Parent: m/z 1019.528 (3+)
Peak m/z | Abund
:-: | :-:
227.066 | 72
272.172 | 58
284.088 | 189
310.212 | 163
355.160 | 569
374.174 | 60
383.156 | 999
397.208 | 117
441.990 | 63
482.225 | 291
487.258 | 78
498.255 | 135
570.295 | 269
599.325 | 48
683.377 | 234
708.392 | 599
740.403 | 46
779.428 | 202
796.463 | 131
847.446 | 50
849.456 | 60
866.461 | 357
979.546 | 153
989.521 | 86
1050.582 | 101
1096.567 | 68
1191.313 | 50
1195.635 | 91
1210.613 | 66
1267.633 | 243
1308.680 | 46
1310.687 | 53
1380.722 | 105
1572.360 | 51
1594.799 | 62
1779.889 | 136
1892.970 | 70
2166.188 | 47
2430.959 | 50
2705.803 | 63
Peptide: EN[Ammonia-loss]GVVPVIMEILGQDVLGC[Carbamidomethyl]ALSAPLTSYK
Posterior probability: 0.70
Measured neutral mass: 3055.562 Da
Peaks accounted for:
227.066: b(2)
284.088: b(3)
310.212: internal PVI
355.160: a(4)
374.174: internal IME
383.156: b(4)
397.208: y(3)
482.225: b(5)
487.258: internal IMEI
498.255: y(4)
570.295: internal PVIME
683.377: internal PVIMEI
708.392: y(6)
740.403: y(14)^2
779.428: y(7)
866.461: y(8)
979.546: y(9)
1050.582: y(10)
1210.613: y(11)
1267.633: y(12)
1380.722: y(13)
1594.799: y(15)
1779.889: y(17)
1892.970: y(18)

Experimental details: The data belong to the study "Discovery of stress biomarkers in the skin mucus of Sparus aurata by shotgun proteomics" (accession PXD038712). Biological source: Sparus aurata. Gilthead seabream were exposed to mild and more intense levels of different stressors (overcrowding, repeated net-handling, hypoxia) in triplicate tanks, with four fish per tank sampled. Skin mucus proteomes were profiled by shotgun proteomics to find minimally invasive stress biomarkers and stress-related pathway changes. Sample conditions: material: skin mucus; treatment: hypoxia. Proteins were cut into peptides with trypsin. The instrument used was Q Exactive.